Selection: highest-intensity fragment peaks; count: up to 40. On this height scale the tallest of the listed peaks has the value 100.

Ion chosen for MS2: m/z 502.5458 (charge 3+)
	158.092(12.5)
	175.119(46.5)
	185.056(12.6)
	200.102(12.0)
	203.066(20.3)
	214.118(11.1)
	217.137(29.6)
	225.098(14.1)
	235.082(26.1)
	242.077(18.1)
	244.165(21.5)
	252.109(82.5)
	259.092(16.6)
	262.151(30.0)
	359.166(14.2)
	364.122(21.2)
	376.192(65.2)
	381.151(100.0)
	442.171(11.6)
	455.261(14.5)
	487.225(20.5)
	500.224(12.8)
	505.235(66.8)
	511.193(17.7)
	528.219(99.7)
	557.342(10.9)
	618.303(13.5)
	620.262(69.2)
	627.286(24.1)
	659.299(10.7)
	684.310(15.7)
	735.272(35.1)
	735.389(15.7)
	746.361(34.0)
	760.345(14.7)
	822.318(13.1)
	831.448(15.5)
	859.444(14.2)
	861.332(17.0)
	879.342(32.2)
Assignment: NHEFVGSDDENSR
Probability: 99%
PTMs: none; Monoisotopic mass: 1504.6179 Da; Precursor error: -1.5 ppm; Matched intensity: 72%; Bond coverage: 10 of 12; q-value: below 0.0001; Protein match: Transcriptional regulator, LysR family (SPO3240, Q5LNG5); Protein positions: 186-198; Measured neutral mass: 1504.616 Da; Residues whose order the peaks leave open: N1-H2, S7-D8
Fragment annotation:
- 158.09: y1-NH3+
- 175.12: y1+
- 185.06: internal-SD-H2O
- 203.07: internal-SD
- 235.08: b2-NH3+
- 252.11: b2+
- 262.15: y2+
- 359.17: y3-NH3+
- 364.12: b3-NH3+
- 376.19: y3+
- 381.15: b3+
- 487.23: y4-H2O+
- 500.22: a4+
- 505.24: y4+
- 511.19: b4-NH3+
- 528.22: b4+
- 620.26: y5+
- 627.29: b5+
- 684.31: b6+
- 822.32: y7+
- 861.33: y8-H2O+
- 879.34: y8+

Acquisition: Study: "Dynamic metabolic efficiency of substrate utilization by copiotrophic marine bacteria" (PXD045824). The study covers Alteromonas macleodii and Ruegeria pomeroyi DSS-3. Sample conditions: strain: DSS-3; material: cells; medium: acetate. The protease used was trypsin. Data acquired on Orbitrap Fusion.